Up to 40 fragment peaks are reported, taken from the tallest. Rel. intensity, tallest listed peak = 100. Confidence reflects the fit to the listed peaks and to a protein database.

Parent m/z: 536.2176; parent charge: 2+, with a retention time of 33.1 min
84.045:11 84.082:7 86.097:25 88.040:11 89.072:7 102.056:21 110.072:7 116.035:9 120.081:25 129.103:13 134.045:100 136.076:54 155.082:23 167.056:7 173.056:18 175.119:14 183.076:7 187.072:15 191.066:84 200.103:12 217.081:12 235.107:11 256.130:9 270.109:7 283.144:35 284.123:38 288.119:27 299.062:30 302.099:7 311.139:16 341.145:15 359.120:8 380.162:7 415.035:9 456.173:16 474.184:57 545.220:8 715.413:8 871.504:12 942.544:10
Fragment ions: 134.045: y1; 191.066: y2; 474.184: y5; 545.220: y6; 311.139: b2; 116.035: y1-H2O; 173.056: y2-H2O; 302.099: y3-H2O; 359.120: y4-H2O; 456.173: y5-H2O; 380.162: b3-H2O; 283.144: a2; 155.082: int PG; 187.072: int GE; 217.081: int SE; 235.107: int FS; 270.109: int SEA-H2O; 284.123: int PGE; 288.119: int SEA; 341.145: int PGEG; 84.045: E-H2O immonium; 88.040: D immonium; 102.056: E immonium; 120.081: F immonium; 136.076: Y immonium
Interpretation: YFSEAPGEGD (99%)
Modified residues: none
Chemical formula: C47H62N10O19
Calculated mass: 1070.4193 Da
Explained intensity: 78%
Backbone bonds with an ion: 5 of 9
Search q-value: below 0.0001
Residues whose order the peaks leave open: Y1-F2, S3-E4, P6-E8

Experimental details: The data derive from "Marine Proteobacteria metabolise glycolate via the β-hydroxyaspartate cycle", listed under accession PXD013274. The sample originates from Paracoccus denitrificans PD1222. The study asks how marine Proteobacteria assimilate glyoxylate derived from glycolate, and proposes the β-hydroxyaspartate cycle. The proteome of Paracoccus denitrificans grown on glycolate was compared with growth on succinate, with four replicate cultures per carbon source. Experimental condition: strain: PD1222; material: cells; time: mid-exponential phase; extract: SDS lysate, tryptic peptides (SP3). The peptides result from digestion with trypsin. The instrument used was Q Exactive.